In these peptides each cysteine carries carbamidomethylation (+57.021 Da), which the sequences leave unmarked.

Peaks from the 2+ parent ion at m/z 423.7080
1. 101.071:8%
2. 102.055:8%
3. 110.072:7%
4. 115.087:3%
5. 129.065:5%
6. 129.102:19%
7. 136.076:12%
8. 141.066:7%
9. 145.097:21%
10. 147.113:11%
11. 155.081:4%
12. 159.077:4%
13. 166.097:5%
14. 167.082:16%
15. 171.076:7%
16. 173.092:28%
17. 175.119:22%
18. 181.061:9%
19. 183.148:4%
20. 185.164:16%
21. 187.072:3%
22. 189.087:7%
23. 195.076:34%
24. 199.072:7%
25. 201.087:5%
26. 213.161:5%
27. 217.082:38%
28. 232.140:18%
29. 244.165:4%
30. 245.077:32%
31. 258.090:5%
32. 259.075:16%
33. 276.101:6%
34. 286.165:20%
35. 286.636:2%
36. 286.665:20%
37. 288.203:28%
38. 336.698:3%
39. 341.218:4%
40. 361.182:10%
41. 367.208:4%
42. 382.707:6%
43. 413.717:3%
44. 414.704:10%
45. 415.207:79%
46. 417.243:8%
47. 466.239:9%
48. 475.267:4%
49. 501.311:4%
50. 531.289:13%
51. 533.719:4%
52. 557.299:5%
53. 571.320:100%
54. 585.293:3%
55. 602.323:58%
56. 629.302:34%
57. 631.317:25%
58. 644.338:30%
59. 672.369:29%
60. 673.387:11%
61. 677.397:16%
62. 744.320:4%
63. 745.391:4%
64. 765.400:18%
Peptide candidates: {"QM[Oxidation]PLEGR": "85%"}
PTMs: oxidation on M2
Mass error: -6.0 ppm
Matched intensity: 23%
Source protein: Dynein, axonemal, heavy chain 3, isoform D (Dnah3, Q9VZ77)
Location: 1329-1335
Protein's organism: Drosophila melanogaster
Observed mass: 845.401 Da
Peak annotations: [(101.071, "a1"), (102.055, "imm E"), (175.119, "y1"), (232.140, "y2"), (258.090, "b2-18"), (259.075, "b2-17"), (276.101, "b2"), (286.165, "y5^2"), (361.182, "y3"), (414.704, "precursor-18^2"), (571.320, "y5")]

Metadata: The sample comes from Drosophila melanogaster. Sperm in LDS buffer with reducing agent, 1D SDS-PAGE, in-gel trypsin digestion; nano C18 EASY-spray column, 120 min acetonitrile gradient; Q Exactive, data-dependent Top 20 MS/MS. Sample details: strain: w1118; material: sperm from seminal vesicles; time: 7 days old; medium: cornmeal medium. The protease used was trypsin. Tandem mass spectra were obtained on Q Exactive.